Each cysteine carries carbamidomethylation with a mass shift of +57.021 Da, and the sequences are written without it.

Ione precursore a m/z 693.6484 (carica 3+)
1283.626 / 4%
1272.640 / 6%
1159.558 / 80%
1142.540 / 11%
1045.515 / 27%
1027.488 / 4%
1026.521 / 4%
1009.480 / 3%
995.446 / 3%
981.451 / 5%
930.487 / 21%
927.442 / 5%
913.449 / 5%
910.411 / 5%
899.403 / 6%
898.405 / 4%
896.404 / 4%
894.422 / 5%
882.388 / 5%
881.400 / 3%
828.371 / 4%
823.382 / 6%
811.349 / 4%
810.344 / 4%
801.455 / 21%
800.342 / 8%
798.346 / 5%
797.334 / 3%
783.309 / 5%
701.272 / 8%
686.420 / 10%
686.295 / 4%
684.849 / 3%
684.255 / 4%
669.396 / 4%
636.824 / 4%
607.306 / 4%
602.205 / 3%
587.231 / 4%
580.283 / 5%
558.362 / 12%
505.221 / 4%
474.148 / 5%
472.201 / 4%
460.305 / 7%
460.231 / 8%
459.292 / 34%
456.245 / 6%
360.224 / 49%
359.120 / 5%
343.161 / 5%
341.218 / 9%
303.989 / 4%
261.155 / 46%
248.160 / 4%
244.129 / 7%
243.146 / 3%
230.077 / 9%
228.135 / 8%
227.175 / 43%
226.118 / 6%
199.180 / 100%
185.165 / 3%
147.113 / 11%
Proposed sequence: QFTHSPEAEASAESFPDTK - 0.90
PTMs: none; Chemical formula: C90H131N23O34; Theoretical neutral mass: 2077.9229 Da; Mass error: +0.2 ppm; Matched intensity: 6%; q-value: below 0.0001; Species: Bos taurus
Interpreted peaks:
mz,ion
147.113,y1
248.160,y2
505.221,b9-H2O²⁺
607.306,y5
810.344,b15²⁺
823.382,y7
894.422,y8
898.405,b8
981.451,y9

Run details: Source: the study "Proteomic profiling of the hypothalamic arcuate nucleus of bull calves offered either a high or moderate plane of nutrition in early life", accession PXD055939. Organism of origin: Bos taurus. Experimental condition: material: hypothalamic arcuate nucleus. Protease used: trypsin. These are HCD spectra acquired on Q Exactive HF.